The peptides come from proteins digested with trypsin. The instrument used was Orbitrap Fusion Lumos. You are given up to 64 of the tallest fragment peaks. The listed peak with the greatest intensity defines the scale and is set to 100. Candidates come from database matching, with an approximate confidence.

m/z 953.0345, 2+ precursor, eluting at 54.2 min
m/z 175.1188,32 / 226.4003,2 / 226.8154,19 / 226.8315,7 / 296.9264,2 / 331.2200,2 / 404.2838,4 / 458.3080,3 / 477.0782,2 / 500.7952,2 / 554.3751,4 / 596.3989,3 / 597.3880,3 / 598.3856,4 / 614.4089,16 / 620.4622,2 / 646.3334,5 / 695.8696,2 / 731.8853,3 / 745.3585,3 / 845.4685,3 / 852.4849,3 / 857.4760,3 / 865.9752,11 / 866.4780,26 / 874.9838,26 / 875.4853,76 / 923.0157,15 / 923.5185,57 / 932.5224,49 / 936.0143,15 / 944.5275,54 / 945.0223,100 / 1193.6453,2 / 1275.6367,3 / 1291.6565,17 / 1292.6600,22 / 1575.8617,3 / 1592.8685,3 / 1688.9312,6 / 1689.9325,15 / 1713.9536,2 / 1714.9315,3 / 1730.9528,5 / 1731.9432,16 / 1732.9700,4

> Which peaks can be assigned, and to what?
175.1188 is y1 +R | 331.2200 is y2 +R | 614.4089 is y5 +VAL | 404.2838 is b1 +[TMTpro]-V | 932.5224 is b5 | 1291.6565 is b8 +PFD | 646.3334 is b8(2+) | 695.8696 is b9(2+) +V | 1730.9528 is b12 +ALR | 865.9752 is b12(2+) | 597.3880 is y5-17 | 857.4760 is b12-17(2+) | 944.5275 is prec-17(2+) | 945.0223 is prec-17(2+) iso1 | 1292.6600 is b8 iso1

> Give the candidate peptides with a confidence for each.
1. [TMTpro]-VRENEPFDVALRR (99%)

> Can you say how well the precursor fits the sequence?
Expected m/z 953.0349; deviation -0.4 ppm.

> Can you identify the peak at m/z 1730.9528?
m/z 1730.9528 is identified as b12, representing the first 12 residues (VRENEPFDVALR), charge 1+.

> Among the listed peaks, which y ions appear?
y1, y2 and y5.